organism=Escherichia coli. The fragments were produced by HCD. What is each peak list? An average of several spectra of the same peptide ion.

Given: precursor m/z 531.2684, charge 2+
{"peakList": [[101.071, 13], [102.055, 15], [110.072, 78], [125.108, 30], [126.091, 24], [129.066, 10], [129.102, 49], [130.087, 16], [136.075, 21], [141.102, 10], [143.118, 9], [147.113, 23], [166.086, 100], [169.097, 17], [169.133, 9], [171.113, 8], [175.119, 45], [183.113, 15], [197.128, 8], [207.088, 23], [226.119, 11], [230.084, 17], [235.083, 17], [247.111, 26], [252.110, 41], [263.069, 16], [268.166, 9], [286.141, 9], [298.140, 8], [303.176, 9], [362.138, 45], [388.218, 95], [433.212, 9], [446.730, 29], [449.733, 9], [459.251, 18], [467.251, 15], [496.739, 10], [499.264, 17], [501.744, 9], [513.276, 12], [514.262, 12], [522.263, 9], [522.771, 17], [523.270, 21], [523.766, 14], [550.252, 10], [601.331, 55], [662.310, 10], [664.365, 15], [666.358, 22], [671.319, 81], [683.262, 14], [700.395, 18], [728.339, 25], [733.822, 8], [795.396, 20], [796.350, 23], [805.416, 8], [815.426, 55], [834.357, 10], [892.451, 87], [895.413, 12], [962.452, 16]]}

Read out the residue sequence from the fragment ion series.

The precursor, m/z 531.2684 with charge state 2+, has neutral mass 1060.522 Da.

y series, C-terminal residue first, counted from water plus a proton (19.018):
y1 147.113: +128.095 = K
y? 388.218: +241.105 = an unread stretch
y? 601.331: +213.113 = a gap that could be G + R, or N + V
y? 700.395: +99.064 = V
y? 815.426: +115.031 = D
y? 962.452: +147.026 = M(+15.99)
What remains between the final y ion and the whole peptide (MH+)? 99.08 = V

b ions: N-terminus first, starting mass one proton (1.007):
b2 247.111: +246.104 = a gap that could be M(+15.99) + V
b3 362.138: +115.027 = D

Together the steps give VM[+15.9949]DV(213.113 Da)(241.105 Da)K, with each open stretch written as its mass.

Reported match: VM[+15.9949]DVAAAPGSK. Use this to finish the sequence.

The gap of 213.113 is AAA, calculated 213.111.
The gap of 241.105 is PGS, calculated 241.106.
The whole peptide comes to 1060.522 Da, against 1060.522 measured.

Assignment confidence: 0.99
Assignments: y1 (147.11), y4 (388.22), y7 (601.33), y8 (700.40), y9 (815.43), y10 (962.45), b2 (247.11), b3 (362.14), y1-18 (129.10), y1-17 (130.09), b2-64 (183.11), b3-64 (298.14), precursor-64^2+ (499.26), precursor-18^2+ (522.26), internal-APG (226.12), internal-DVA (286.14)